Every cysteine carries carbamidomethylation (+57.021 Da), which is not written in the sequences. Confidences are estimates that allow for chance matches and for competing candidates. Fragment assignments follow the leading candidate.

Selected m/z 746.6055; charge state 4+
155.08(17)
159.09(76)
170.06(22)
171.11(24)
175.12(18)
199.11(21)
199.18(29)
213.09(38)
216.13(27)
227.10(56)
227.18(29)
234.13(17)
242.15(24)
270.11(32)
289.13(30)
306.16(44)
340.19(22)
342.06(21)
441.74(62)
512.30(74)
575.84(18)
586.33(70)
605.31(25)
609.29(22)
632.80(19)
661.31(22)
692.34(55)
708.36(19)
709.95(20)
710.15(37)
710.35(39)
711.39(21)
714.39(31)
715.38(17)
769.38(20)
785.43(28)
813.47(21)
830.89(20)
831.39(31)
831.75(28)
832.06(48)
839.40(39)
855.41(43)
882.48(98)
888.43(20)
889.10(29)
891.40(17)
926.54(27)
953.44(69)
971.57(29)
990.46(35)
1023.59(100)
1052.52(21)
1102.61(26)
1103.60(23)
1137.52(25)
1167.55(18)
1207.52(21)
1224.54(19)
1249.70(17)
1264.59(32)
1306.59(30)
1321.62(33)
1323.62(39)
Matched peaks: 605.31 is y5, 692.34 is y6 +S, 839.40 is y7 +F, 953.44 is y8 +N, 1052.52 is y9 +V, 1167.55 is y10 +D, 1264.59 is y11 +P, 632.80 is y11 2+, 1321.62 is y12 +G, 661.31 is y12 2+, 830.89 is y15 2+ +PEL, 1224.54 is b9, 1323.62 is b10 +V, 1207.52 is b9-NH3, 1306.59 is b10-NH3, 1137.52 is b19-H2O 2+, 306.16 is a2, 270.11 is int. GPD, 340.19 is int. PEL, 609.29 is int. PELGPD, 159.09 is imm(W), 831.39 is y15 2+ M+1
Best match: WFDTNYHFIVPELGPDVNFSYASHK
Confidence: fairly confident, 90%
Modified residues: none
Chemical formula: C142H191N33O39
Precursor mass error: -1.6 ppm
Explained intensity: 34%
Precursor neutral mass: 2982.393 Da

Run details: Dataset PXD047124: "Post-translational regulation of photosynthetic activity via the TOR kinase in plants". The sample comes from Nicotiana benthamiana. Experimental condition: material: leaf; treatment: vehicle (DMSO). enzyme=trypsin. Note that the data were acquired on Q Exactive with HCD fragmentation.